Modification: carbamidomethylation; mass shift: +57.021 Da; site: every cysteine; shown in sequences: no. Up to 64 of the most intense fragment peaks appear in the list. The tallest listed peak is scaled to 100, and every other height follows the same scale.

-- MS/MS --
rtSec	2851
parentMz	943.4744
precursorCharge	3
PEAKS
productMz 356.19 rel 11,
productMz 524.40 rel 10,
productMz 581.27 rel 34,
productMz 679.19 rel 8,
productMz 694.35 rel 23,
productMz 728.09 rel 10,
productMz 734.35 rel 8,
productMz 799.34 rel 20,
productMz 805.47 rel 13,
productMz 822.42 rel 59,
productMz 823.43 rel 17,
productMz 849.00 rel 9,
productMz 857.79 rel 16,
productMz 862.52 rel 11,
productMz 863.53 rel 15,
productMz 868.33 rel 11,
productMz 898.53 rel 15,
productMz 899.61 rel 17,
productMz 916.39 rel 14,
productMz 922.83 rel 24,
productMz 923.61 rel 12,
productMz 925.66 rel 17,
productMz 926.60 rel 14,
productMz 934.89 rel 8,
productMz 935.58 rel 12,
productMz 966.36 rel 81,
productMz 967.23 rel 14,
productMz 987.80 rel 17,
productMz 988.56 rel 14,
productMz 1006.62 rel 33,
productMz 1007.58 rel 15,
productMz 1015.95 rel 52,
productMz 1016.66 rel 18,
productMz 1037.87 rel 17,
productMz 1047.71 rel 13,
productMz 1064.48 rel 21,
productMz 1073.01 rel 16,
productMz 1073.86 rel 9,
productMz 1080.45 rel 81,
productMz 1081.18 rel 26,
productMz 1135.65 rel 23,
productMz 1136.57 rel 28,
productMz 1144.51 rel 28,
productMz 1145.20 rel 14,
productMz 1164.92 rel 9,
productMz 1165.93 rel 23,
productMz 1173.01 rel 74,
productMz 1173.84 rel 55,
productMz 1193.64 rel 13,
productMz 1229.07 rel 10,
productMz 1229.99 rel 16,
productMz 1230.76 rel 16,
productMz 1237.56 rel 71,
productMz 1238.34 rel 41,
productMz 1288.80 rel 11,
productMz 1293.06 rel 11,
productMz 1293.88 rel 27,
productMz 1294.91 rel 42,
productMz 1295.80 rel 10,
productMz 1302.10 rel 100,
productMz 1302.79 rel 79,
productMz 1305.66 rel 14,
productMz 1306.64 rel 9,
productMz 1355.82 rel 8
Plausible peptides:
1. (+26.02)-SLEEGQEVSFEIVEGNRGPQASNVVK - doubtful, 35%
Observed mass: 2827.401 Da
Peak labels: 356.19 = b3, 728.09 = y14^2+, 799.34 = b7, 849.00 = y16^2+, 868.33 = y24^3+, 898.53 = b8, 899.61 = y9, 922.83 = y17^2+, 966.36 = y18^2+, 1015.95 = y19^2+, 1080.45 = y20^2+, 1144.51 = y21^2+, 1173.01 = y22^2+, 1237.56 = y23^2+, 1302.10 = y24^2+, 1355.82 = y13

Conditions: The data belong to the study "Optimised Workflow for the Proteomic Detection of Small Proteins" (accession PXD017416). The material is from Bacillus subtilis subsp. subtilis str. 168. Sample conditions: strain: 168 trp+; material: cells (intracellular proteins); extract: Lys-C digest; method: LTQ Orbitrap Elite, CID. Fragmented by CID. Fragment tolerance: 0.5 m/z.